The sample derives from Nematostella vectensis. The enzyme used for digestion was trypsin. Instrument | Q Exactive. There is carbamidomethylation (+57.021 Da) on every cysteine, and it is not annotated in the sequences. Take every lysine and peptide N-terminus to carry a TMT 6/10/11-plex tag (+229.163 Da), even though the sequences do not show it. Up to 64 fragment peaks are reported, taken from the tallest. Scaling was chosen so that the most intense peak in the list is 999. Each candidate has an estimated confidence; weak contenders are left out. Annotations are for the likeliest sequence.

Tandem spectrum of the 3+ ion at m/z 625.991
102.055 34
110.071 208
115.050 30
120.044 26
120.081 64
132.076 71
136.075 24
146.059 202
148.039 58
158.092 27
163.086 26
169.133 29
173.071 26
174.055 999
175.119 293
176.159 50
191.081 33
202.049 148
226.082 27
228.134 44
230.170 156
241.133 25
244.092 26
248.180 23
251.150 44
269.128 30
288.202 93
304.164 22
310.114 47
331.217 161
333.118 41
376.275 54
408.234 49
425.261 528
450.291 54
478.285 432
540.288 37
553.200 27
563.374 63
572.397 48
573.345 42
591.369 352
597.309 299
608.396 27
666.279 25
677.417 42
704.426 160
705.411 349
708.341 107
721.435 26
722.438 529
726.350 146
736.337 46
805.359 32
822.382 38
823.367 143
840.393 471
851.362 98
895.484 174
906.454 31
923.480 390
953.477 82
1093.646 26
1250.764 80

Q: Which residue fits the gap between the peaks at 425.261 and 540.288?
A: The distance between the peaks is 115.027, which fits the residue mass of aspartate (D), 115.027.

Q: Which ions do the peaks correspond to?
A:
175.12	y1+
288.20	y2+
425.26	y3+
540.29	y4+
597.31	y5+
726.35	y6+
840.39	y7+
953.48	y8+
331.22	b1+
478.29	b2+
591.37	b3+
705.41	b4+
923.48	b5+
158.09	y1-NH3+
408.23	y3-NH3+
708.34	y6-H2O+
822.38	y7-H2O+
823.37	y7-NH3+
906.45	b5-NH3+
450.29	a2+
563.37	a3+
677.42	a4+
895.48	a5+
226.08	internal NE-H2O
228.13	internal LN
244.09	internal NE
251.15	internal HL
310.11	internal GDH
333.12	internal NW[Dioxidation]
102.06	imm(E)
110.07	imm(H)
120.08	imm(F)
230.17	intact tag

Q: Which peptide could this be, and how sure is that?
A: TFLNW[Dioxidation]INEGDHLR
Certainty: high, 90%